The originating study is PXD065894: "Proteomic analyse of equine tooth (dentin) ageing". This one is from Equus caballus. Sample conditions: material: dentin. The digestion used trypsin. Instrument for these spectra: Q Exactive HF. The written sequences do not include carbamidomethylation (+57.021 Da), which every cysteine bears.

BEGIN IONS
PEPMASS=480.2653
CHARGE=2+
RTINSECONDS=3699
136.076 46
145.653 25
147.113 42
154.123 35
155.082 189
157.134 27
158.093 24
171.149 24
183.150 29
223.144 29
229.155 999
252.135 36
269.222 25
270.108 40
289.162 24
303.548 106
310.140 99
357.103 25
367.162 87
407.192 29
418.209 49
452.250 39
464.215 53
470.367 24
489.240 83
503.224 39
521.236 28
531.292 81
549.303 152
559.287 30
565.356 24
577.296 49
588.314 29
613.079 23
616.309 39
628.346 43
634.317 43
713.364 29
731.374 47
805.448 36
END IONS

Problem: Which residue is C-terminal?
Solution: Residue: leucine or isoleucine (L/I).

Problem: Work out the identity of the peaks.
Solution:
m/z 229.16: y2
m/z 155.08: b2
m/z 310.14: int. PPD
m/z 367.16: int. PPDG
m/z 464.22: b5
m/z 577.30: int. PPDGPL
m/z 731.37: b8
m/z 270.11: int. PDG
m/z 503.22: b6-H2O
m/z 252.14: b3
m/z 805.45: y8
m/z 407.19: int. PPPD
m/z 713.36: b8-H2O
m/z 521.24: b6

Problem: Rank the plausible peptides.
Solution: GPPPDGPLPL (confidence 99%)